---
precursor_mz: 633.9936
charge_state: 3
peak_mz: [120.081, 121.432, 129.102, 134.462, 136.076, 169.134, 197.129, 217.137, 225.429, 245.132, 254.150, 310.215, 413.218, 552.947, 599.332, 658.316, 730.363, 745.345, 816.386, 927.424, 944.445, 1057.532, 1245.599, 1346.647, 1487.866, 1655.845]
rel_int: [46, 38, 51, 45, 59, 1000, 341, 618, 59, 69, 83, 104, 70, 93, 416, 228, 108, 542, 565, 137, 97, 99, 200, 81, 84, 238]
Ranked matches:
  LMPVLTGMLQASASSHEK: very high
Theoretical neutral mass: 1898.9594 Da | Error: -0.2 ppm | Intensity explained: 83% | Bond coverage: 10 of 17 | From protein: Synembryn-A isoform X1 (LOC113508191, A0A7E5X3J2) | Protein positions: 270-287 | Precursor neutral mass: 1898.959 Da | Order taken from the database: L1-M2, P3-V4, G7-M8, A13-S15, H16-K18
Peak assignments:
* 169.134 = int PV-CO
* 217.137 = a2
* 816.386 = y8
* 745.345 = y7
* 197.129 = int PV
* 1655.845 = y16
* 658.316 = y6
* 1245.599 = y12
* 927.424 = y9-NH3
* 730.363 = y14++
* 310.215 = int PVL
* 1057.532 = y10
* 944.445 = y9
* 1346.647 = y13
* 413.218 = y3
* 245.132 = b2
* 129.102 = y1-H2O

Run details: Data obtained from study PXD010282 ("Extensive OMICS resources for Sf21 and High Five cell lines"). The study covers Spodoptera frugiperda and Trichoplusia ni. Sample details: strain: High Five; material: cells; extract: tryptic peptides, high pH reversed-phase prefractionated; method: MaxQuant Andromeda peak list, HCD FTMS. Protein cleavage by trypsin. Fragment m/z values are singly charged equivalents where a charge could be assigned, and as recorded otherwise.